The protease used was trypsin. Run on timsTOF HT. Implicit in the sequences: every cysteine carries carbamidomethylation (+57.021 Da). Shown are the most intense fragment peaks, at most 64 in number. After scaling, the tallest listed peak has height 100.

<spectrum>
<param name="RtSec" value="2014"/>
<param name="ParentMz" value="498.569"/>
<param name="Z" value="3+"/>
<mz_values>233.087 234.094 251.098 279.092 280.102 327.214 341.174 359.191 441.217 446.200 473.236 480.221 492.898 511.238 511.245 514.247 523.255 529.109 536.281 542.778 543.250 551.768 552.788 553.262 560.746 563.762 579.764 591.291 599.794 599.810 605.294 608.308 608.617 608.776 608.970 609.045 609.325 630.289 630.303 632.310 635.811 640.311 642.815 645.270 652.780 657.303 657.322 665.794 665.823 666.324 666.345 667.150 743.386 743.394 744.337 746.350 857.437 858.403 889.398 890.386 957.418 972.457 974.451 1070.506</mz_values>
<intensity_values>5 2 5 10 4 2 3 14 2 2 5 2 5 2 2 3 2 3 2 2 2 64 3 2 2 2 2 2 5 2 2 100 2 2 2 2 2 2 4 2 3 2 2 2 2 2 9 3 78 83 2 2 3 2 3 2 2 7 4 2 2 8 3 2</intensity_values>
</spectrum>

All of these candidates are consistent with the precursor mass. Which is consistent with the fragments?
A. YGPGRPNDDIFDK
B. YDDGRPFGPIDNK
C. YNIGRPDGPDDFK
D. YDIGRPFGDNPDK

YDIGRPFGDNPDK, choice D.

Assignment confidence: 0.99
Fragment annotation:
a2: 251.098
b2: 279.092
internal-IGR: 327.214
y3: 359.191
y4: 473.236
precursor-NH3^3: 492.898
b9^2: 511.238
y9-H2O^2: 514.247
y9^2: 523.255
y10-NH3^2: 543.250
y10^2: 551.768
y11-NH3^2: 599.794
b5: 605.294
y11^2: 608.308
y12-NH3^2: 657.303
b12-NH3^2: 665.794
y12^2: 665.823
y12^2 13C: 666.324
y8: 889.398